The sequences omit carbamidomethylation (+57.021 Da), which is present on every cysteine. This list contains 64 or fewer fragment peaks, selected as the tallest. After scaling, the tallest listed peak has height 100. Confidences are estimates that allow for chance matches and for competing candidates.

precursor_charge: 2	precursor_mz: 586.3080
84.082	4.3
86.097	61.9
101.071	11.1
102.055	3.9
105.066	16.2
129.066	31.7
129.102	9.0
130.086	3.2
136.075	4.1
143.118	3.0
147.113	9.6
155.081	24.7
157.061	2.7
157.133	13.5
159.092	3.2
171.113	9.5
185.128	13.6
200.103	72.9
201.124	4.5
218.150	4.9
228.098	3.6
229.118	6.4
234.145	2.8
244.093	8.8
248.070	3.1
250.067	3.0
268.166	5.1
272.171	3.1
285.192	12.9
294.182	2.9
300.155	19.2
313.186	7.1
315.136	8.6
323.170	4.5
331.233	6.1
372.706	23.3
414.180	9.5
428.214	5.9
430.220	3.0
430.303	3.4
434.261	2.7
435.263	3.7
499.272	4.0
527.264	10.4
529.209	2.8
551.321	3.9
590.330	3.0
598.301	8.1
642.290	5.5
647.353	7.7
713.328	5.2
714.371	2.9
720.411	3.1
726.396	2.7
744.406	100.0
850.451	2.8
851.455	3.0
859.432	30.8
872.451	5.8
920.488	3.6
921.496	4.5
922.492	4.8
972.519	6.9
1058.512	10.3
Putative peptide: GAALDPGCVLAK
Match confidence: 99%
Elemental formula: C50H86N14O16S
Error: -4.5 ppm
Share of listed intensity explained: 77%
Cleavages seen: 10 of 11
Protein: Acetyl-CoA carboxylase 1 (ACACA, Q13085)
Residues: 806-817
Organism: Homo sapiens
Residues the ladder does not order: G1-A2
Assignments:
| m/z | ion |
|---|---|
| 744.406 | y7+ |
| 200.103 | b3+ |
| 86.097 | L/I immonium |
| 129.066 | b2+ |
| 859.432 | y8+ |
| 155.081 | internal PG |
| 372.706 | y7++ |
| 300.155 | internal ALD |
| 185.128 | internal AL |
| 157.133 | internal AL-CO |
| 285.192 | a4+ |
| 101.071 | a2+ |
| 527.264 | internal PGCVL |
| 147.113 | y1+ |
| 414.180 | internal PGCV |
| 129.102 | y1-H2O+ |
| 598.301 | internal PGCVLA |
| 647.353 | y6+ |
| 313.186 | b4+ |
| 972.519 | y9+ |
| 229.118 | internal LD |
| 331.233 | y3+ |
| 428.214 | b5+ |
| 218.150 | y2+ |
| 201.124 | y2-NH3+ |
| 84.082 | K-NH3 immonium |
| 430.303 | y4+ |
| 130.086 | y1-NH3+ |
| 430.220 | y8++ |
| 590.330 | y5+ |

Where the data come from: Sample: Homo sapiens. Fragmentation was carried out by HCD.